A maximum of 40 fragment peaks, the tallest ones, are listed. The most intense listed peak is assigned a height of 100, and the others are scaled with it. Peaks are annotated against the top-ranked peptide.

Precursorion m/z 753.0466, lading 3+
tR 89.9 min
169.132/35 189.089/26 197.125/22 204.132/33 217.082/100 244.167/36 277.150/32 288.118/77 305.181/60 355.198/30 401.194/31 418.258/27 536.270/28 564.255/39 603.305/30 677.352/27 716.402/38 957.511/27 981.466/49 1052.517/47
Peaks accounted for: 204.13: y(2) +GK, 305.18: y(3) +T, 418.26: y(4) +I, 1052.52: y(10), 217.08: b(2) +SE, 288.12: b(3) +A, 677.35: b(6) +LYL, 189.09: a(2)
Peptide matches:
1. SEALYLVQDSVAGLDDYITGK 90%
Elemental formula: C100H157N23O36; Theoretical neutral mass: 2256.1162 Da; Precursor mass error: +0.8 ppm; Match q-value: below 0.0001; Taxon: Streptococcus pneumoniae; Measured neutral mass: 2256.118 Da

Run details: The sample is from Streptococcus pneumoniae TIGR4. Sample details: strain: TIGR4; material: purified 70S ribosome; genotype: wild type; extract: in-gel trypsin digest, three gel slices. For digestion, trypsin was used. Spectra from Q Exactive HF.